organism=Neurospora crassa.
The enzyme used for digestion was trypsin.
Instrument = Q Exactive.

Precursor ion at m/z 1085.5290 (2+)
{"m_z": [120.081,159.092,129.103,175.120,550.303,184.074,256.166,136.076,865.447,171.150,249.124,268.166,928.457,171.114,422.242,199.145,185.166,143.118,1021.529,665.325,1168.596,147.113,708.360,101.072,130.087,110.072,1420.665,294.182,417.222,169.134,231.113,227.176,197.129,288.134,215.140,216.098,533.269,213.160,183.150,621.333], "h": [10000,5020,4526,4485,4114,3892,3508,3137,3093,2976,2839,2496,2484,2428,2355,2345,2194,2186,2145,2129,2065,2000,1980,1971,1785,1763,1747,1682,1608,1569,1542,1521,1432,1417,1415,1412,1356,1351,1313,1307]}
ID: VVGLDSMANDFGVTVDFLDR
Confidence: 90%
Modifications: none
Formula: C95H148N24O32S
Precursor error: +1.0 ppm
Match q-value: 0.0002
Neutral mass: 2169.043 Da
Order taken from the database: L4-D10, G12-V13, T14-V15, F17-D19
Ion assignments: immonium F 120.081 | a2 171.150 | y1 175.120 | b2 199.145 | b3 256.166 | y4-17 533.269 | y4 550.303 | y5 665.325 | y7 865.447 | y9 1021.529 | y10 1168.596